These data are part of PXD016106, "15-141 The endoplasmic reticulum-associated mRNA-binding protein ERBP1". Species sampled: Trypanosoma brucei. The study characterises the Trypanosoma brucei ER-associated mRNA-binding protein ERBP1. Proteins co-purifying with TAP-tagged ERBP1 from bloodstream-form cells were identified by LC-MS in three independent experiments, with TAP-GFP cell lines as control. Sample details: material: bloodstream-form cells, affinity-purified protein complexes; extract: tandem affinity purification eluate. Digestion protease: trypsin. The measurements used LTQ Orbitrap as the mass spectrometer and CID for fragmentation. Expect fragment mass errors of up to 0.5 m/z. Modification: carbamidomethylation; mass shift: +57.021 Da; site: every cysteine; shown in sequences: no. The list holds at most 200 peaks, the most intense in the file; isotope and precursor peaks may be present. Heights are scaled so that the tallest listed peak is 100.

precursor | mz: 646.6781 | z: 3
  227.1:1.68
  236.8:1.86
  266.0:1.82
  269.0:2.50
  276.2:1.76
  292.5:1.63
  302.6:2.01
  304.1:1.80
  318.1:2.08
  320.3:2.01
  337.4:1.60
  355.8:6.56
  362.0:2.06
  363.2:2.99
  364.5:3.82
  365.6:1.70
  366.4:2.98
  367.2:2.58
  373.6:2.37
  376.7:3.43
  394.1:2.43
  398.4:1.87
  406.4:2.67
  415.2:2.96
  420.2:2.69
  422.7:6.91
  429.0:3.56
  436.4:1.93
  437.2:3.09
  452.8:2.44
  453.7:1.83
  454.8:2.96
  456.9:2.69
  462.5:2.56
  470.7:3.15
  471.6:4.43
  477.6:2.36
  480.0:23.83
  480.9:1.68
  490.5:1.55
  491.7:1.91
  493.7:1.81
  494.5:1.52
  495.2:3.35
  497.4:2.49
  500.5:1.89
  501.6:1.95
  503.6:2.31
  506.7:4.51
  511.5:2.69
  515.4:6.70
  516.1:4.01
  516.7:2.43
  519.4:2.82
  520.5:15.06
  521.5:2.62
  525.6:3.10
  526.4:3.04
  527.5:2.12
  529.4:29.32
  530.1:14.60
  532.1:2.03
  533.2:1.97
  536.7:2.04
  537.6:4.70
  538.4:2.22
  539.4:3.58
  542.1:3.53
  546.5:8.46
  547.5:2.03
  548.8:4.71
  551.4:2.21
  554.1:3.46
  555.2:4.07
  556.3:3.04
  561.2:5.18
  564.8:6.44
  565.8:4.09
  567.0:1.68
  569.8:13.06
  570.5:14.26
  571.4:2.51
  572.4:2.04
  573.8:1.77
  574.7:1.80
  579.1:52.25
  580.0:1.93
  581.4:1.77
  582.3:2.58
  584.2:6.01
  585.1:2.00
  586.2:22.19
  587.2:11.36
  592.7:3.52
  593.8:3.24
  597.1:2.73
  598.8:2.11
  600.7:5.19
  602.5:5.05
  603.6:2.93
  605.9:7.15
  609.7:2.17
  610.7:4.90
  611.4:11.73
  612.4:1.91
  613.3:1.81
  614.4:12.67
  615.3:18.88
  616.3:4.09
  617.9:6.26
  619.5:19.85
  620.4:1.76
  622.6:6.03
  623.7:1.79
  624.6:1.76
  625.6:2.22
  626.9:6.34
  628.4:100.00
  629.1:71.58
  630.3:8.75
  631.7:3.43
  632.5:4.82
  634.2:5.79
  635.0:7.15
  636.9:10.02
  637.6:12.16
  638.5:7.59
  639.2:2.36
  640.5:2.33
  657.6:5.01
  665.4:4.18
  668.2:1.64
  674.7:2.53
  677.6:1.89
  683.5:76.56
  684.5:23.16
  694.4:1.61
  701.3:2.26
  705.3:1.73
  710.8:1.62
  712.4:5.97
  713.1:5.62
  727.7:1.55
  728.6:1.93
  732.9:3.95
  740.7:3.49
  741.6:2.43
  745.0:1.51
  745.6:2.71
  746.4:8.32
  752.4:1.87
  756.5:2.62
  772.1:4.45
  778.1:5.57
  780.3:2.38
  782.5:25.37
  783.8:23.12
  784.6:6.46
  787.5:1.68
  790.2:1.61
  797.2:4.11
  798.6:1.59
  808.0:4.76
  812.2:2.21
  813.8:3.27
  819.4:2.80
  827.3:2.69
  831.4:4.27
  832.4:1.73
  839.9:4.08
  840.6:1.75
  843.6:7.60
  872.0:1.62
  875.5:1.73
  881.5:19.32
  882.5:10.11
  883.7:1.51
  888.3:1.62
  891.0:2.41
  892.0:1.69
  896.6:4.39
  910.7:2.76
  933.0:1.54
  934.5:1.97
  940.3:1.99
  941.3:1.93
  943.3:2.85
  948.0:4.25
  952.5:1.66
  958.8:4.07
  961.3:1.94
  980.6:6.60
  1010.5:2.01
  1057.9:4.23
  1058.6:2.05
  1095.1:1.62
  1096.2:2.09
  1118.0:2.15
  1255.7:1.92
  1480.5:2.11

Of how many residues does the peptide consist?
Residues: 18.

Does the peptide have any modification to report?
Modifications to report: none.

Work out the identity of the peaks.
515.4 is y5, 586.2 is y6, 683.5 is y7, 782.5 is y8, 881.5 is y9, 980.6 is y10, 415.2 is b3, 480.0 is b8 2+, 579.1 is b10 2+, 628.4 is b11 2+, 520.5 is b9-H2O 2+, 569.8 is b10-H2O 2+, 619.5 is b11-H2O 2+, 529.4 is b9 2+ or b4, 587.2 is y6 isotope, 684.5 is y7 isotope, 882.5 is y9 isotope

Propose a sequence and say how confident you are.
{"REENKADDVVVPAGPTIK": "confident"}

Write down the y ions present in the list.
y5, y6, y7, y8, y9 and y10.

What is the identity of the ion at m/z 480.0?
m/z 480.0, ion b8 2+, the first 8 residues (REENKADD), charge 2+.

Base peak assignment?
Peak at m/z 628.4, assigned b11 2+: the first 11 residues (REENKADDVVV), charge 2+.

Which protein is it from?
Uncharacterized protein (Tb11.02.4300, Q385C5), residues 32 to 49.